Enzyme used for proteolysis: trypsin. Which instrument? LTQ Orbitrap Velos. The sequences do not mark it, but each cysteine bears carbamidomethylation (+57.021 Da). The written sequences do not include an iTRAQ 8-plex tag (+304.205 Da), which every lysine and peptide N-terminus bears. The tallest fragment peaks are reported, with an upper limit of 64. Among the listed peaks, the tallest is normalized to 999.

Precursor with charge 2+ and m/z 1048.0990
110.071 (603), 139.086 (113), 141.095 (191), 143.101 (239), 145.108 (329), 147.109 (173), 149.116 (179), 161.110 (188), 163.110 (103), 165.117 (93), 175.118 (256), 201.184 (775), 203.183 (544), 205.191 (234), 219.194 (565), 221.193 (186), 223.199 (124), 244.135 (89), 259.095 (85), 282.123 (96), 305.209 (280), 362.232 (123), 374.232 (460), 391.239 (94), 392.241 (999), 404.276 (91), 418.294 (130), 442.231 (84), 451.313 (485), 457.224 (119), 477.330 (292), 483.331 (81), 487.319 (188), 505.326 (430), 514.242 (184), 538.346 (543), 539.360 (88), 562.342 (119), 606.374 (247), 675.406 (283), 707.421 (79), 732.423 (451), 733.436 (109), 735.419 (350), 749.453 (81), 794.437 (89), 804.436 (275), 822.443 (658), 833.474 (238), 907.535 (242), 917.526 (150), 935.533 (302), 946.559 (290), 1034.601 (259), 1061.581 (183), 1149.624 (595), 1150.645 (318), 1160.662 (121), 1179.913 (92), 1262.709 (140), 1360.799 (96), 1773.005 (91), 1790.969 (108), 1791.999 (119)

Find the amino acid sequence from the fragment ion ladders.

The precursor m/z of 1048.0990 at charge 2+ translates to a neutral mass of 2094.183 Da.

y ions, from the C-terminus, starting at water plus a proton (19.018):
y1 451.313: +432.295 = K(+304.21)
y2 538.346: +87.033 = S
y3 675.406: +137.060 = H
y4 732.423: +57.017 = G
y5 833.474: +101.051 = T
y6 946.559: +113.085 = L/I
y7 1061.581: +115.022 = D
y8 1160.662: +99.081 = V
Gap from the last y ion to MH+: 934.53 = unidentified residues

We read the b series from the N-terminus, starting from a proton (1.007):
b1 392.241: +391.234 = S with the terminal +304.21
b2 505.326: +113.085 = L/I
b3 606.374: +101.048 = T
b4 735.419: +129.045 = E
b5 822.443: +87.024 = S
b6 935.533: +113.090 = L/I
b7 1034.601: +99.068 = V
b8 1149.624: +115.023 = D
b9 1262.709: +113.085 = L/I

The spectrum matches SLTESLVDLTGHSK, whose calculated mass is 2094.178 Da. The masses do not tell L from I, so that choice is not read from the ladders.

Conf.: 99%
Fragment ions:
392.241 b1
822.443 b5
110.071 imm. H
1149.624 b8
538.346 y2
451.313 y1
732.423 y4
505.326 b2
735.419 b4
935.533 b6
477.330 a2
946.559 y6
675.406 y3
305.209 cleaved tag
804.436 b5-H2O
1034.601 b7
606.374 b3
907.535 a6
833.474 y5
487.319 b2-H2O
1061.581 y7
917.526 b6-H2O
1262.709 b9
1160.662 y8
707.421 a4